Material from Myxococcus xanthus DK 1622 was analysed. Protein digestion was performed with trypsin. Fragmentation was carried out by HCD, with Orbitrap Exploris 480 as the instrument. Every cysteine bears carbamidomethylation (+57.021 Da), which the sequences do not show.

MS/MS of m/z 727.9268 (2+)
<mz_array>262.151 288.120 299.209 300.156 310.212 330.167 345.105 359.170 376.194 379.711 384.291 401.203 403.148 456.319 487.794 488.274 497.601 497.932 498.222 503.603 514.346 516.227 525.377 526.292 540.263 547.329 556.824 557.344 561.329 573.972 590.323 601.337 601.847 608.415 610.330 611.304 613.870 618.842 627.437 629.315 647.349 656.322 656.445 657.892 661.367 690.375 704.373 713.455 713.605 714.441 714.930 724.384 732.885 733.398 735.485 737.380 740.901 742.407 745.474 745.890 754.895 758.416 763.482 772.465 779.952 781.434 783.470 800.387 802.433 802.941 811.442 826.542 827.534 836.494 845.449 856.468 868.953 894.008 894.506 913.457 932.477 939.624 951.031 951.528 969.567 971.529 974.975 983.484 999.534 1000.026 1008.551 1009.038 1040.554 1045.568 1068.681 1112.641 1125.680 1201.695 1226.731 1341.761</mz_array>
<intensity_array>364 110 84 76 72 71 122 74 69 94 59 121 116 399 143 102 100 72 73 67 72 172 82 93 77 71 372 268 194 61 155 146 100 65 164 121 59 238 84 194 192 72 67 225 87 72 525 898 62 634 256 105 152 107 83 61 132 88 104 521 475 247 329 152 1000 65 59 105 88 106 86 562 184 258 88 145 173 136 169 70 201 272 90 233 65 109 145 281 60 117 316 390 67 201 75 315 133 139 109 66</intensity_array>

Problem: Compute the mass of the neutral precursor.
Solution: The value is 1453.839 Da, the product of (m/z − 1.00728) and 2.

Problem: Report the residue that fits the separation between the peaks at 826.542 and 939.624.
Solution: The separation is 113.082, consistent with leucine or isoleucine (L/I) at residue mass 113.084.

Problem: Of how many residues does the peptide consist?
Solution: Residue count: 14.

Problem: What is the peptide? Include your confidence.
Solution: LDTGELLGVTPLVK
Conf.: very high, 99%

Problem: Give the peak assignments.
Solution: 288.120 internal TGE, 300.156 internal GEL, 310.212 internal PLV, 330.167 b3, 401.203 internal TGEL, 403.148 internal DTGE, 456.319 y4, 498.222 b5-18, 516.227 b5, 611.304 b6-18, 613.870 y12^2+, 629.315 b6, 713.455 y7, 724.384 b7-18, 742.407 b7, 826.542 y8, 939.624 y9, 999.534 b10, 1068.681 y10, 1125.680 y11, 1226.731 y12, 1341.761 y13

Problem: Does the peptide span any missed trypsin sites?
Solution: None.